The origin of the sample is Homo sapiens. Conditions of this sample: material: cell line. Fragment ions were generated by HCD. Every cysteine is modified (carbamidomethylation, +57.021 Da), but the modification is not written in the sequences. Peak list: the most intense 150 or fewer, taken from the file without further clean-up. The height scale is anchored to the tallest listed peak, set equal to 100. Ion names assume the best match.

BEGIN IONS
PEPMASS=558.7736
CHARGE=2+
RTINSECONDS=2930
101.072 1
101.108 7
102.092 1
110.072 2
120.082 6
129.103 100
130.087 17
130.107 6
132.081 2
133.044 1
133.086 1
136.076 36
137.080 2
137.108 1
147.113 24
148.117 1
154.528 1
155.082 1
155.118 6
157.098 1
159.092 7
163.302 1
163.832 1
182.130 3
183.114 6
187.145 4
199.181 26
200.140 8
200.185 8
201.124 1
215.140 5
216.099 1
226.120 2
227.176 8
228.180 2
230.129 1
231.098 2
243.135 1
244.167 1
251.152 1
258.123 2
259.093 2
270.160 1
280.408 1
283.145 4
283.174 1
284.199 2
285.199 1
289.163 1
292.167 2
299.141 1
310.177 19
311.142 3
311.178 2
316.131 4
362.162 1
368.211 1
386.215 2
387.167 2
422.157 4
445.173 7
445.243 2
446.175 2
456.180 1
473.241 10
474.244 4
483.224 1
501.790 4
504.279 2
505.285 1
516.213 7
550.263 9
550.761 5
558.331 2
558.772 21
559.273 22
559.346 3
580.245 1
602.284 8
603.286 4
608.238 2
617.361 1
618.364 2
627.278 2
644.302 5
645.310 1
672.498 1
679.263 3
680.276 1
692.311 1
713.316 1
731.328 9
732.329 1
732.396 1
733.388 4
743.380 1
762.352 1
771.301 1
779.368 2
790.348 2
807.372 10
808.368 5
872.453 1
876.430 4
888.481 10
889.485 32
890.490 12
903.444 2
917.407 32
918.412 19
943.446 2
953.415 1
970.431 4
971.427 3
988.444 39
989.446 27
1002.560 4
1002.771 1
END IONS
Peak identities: 101.108 a1, 129.103 y1-H2O, 130.087 y1-NH3, 130.107 y1-H2O isotope, 136.076 imm. Y, 137.080 imm. Y isotope, 147.113 y1, 148.117 y1 isotope, 159.092 imm. W, 182.130 b2-H2O, 183.114 b2-NH3, 200.140 b2, 230.129 int(AW-CO), 231.098 int(EE-CO), 258.123 int(AW), 259.093 int(EE), 292.167 y2-H2O, 310.177 y2, 311.178 y2 isotope, 316.131 int(WE), 368.211 b3-H2O, 387.167 int(AWE), 422.157 int(EEY), 445.173 int(WEE), 446.175 int(WEE) isotope, 456.180 int(EYY), 473.241 y3, 474.244 y3 isotope, 516.213 int(AWEE), 550.263 precursor-NH3++, 550.761 precursor-NH3++ isotope, 558.772 precursor++, 559.273 precursor++ isotope, 602.284 y4, 603.286 y4 isotope, 608.238 int(WEEY), 627.278 b5-NH3, 644.302 b5, 645.310 b5 isotope, 713.316 y5-H2O, 731.328 y5, 732.329 y5 isotope, 790.348 b6-NH3, 807.372 b6, 917.407 y6, 918.412 y6 isotope, 953.415 b7-NH3, 970.431 b7, 971.427 b7 isotope, 988.444 y7, 989.446 y7 isotope
First choice: KAWEEYYK (0.99)
PTMs: none | Chemical formula: C54H73N11O15 | Calculated monoisotopic mass: 1115.5288 Da | Precursor mass error: +3.5 ppm | Explained intensity: 71% | Neutral mass: 1115.533 Da | Order not shown by the fragments: none